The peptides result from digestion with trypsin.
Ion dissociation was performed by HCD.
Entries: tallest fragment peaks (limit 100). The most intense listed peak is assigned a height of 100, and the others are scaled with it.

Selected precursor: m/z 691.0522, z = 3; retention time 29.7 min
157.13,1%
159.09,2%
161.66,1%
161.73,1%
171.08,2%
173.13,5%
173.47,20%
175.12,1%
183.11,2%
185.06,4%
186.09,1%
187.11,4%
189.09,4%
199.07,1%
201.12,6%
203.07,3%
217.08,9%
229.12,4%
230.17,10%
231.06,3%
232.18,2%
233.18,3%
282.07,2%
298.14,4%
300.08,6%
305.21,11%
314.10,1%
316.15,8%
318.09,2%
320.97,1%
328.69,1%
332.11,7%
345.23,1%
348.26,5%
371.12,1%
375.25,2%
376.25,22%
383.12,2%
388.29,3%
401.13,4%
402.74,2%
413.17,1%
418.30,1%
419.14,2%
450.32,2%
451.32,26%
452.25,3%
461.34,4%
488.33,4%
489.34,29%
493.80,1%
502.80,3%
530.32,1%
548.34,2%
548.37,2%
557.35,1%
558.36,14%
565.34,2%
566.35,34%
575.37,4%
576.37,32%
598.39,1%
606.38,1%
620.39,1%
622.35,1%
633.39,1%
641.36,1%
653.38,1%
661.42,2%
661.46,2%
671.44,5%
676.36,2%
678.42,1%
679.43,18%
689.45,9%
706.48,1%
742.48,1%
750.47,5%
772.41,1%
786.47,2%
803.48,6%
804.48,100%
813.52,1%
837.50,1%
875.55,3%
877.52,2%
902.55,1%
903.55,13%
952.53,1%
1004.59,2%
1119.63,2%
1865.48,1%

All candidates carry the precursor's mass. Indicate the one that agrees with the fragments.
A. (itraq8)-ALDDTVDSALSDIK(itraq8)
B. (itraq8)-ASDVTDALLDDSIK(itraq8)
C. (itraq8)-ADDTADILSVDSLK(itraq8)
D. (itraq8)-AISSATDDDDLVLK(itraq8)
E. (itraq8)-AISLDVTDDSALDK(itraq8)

E - (itraq8)-AISLDVTDDSALDK(itraq8).

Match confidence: 99%
Peak assignments:
int. IS-CO 173.13
int. IS-H2O 183.11
int. DS-H2O 185.06
int. TD-CO 189.09
int. TD-H2O 199.07
int. IS 201.12
int. DS 203.07
int. TD 217.08
int. LD 229.12
int. DD 231.06
int. SLD-H2O 298.14
int. DDS-H2O 300.08
tag ion 305.21
int. TDD-H2O 314.10
int. SLD 316.15
int. DDS 318.09
int. TDD 332.11
a1 348.26
b1 376.25
int. TDDS 419.14
y1 451.32
a2 461.34
b2 489.34
y2-H2O 548.34
a3 548.37
b3-H2O 558.36
y2 566.35
b3 576.37
y3-H2O 661.42
a4 661.46
b4-H2O 671.44
y3 679.43
b4 689.45
y4 750.47
b5-H2O 786.47
b5 804.48
y5 837.50
a6 875.55
b6 903.55
y6 952.53
b7 1004.59
b8 1119.63